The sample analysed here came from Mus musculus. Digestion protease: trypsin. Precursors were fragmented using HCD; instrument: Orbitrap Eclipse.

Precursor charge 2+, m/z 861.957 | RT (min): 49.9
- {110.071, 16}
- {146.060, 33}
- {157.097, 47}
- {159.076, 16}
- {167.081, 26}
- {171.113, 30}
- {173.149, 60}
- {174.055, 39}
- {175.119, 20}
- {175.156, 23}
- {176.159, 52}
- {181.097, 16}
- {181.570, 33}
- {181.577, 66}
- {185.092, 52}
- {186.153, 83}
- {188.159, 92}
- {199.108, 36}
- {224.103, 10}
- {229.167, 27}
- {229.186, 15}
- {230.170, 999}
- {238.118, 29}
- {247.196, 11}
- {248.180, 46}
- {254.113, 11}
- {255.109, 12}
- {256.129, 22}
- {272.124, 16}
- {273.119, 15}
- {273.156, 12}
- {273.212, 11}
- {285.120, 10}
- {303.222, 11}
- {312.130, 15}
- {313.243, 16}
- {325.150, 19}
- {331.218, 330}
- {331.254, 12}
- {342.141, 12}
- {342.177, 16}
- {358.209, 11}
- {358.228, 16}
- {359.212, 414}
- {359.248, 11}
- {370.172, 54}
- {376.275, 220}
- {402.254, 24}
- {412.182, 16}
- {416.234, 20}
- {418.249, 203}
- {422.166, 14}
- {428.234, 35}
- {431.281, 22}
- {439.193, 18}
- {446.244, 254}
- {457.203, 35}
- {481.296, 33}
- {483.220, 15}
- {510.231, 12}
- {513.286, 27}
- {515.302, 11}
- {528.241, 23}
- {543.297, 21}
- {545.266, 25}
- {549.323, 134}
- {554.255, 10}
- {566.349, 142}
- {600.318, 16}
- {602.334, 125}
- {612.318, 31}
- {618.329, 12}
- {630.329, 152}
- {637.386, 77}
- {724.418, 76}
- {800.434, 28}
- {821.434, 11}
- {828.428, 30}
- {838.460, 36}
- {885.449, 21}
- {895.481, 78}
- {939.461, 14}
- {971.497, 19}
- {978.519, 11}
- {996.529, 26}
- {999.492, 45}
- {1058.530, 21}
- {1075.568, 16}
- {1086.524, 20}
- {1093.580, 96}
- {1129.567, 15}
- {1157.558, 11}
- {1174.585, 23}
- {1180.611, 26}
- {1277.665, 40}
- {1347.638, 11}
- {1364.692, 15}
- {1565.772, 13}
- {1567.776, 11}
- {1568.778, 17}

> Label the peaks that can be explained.
230.170 is tag ion, 359.212 is b1, 331.218 is a1, 446.244 is b2, 376.275 is y1, 418.249 is a2, 630.329 is b4, 566.349 is y2, 549.323 is y2-17, 602.334 is a4, 1093.580 is y8, 895.481 is y6, 637.386 is y3, 724.418 is y4, 370.172 is PTGN internal, 185.092 is SP internal, 157.097 is SP-28 internal, 999.492 is b8, 1277.665 is y10, 838.460 is y5, 199.108 is PT internal, 457.203 is PTGNS internal, 428.234 is b2-18, 612.318 is b4-18, 171.113 is PT-28 internal, 828.428 is b6, 238.118 is PTG-18 internal, 800.434 is a6, 996.529 is y7, 167.081 is SP-18 internal, 1180.611 is y9, 528.241 is PTGNSA internal, 256.129 is PTG internal, 885.449 is b7, 1058.530 is a9, 543.297 is b3, 1086.524 is b9, 971.497 is a8, 159.076 is TG internal, 181.097 is PT-18 internal, 272.124 is SPS internal, 1075.568 is y8-18, 1364.692 is y11, 273.119 is TGN internal, 1129.567 is a10, 255.109 is TGN-18 internal, 1157.558 is b10, 254.113 is SPS-18 internal, 515.302 is a3, 359.248 is y1-17, 978.519 is y7-18, 821.434 is y5-17, 1347.638 is b11, 554.255 is PSPTGN internal

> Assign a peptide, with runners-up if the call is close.
* (tmt)-ESPSPTGNSAW(kyn)K(tmt), probability 90%